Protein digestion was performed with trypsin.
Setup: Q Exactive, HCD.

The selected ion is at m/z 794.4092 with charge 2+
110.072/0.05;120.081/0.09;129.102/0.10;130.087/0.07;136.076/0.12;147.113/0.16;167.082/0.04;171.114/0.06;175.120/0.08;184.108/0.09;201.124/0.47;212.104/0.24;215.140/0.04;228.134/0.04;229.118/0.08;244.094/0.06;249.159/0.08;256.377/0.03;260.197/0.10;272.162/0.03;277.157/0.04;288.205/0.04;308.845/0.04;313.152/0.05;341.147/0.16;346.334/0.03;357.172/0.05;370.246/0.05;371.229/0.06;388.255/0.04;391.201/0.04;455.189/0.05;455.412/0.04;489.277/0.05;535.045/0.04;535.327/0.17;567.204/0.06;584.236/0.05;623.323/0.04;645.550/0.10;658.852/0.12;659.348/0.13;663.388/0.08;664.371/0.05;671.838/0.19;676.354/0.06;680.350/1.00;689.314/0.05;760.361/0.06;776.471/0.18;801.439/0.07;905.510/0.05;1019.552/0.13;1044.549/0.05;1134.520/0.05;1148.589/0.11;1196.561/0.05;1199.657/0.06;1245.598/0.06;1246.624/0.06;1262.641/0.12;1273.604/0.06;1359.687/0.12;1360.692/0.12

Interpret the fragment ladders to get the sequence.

Neutral precursor mass: 1586.804 Da, from m/z 794.4092 at charge 2+.

In the y series, reading runs from the C-terminus and begins at water plus a proton (19.018):
y1 147.113: +128.095 = K
y2 260.197: +113.084 = L/I
y3 388.255: +128.058 = Q
y4 535.327: +147.072 = F
y5 663.388: +128.061 = Q
y6 776.471: +113.083 = L/I
y7 905.510: +129.039 = E
y8 1019.552: +114.042 = N
y9 1148.589: +129.037 = E
y10 1262.641: +114.052 = N
y11 1359.687: +97.046 = P
Between the last y ion and the whole peptide (MH+): 228.12 = tentatively D + L/I, or E + V, order unknown

These steps get as far as {228.12}PNENELQFQLK, leaving the gaps open. Read L as L or I.

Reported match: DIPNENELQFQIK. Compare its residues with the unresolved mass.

228.12: DI, 228.111 by calculation
The whole peptide comes to 1586.794 Da, against 1586.804 measured.

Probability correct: 0.99
Matched peaks: 680.350 = y11++ | 201.124 = a2 | 212.104 = internal-PN | 671.838 = y11-NH3++ | 776.471 = y6 | 535.327 = y4 | 147.113 = y1 | 341.147 = internal-PNE | 1019.552 = y8 | 1360.692 = y11 13C | 1359.687 = y11 | 1262.641 = y10 | 1148.589 = y9 | 260.197 = y2 | 129.102 = y1-H2O | 184.108 = internal-PN-CO | 120.081 = imm(F) | 663.388 = y5 | 229.118 = b2 | 130.087 = y1-NH3 | 1245.598 = y10-NH3 | 244.094 = internal-NE | 371.229 = y3-NH3 | 905.510 = y7 | 455.189 = internal-PNEN | 370.246 = y3-H2O | 388.255 = y3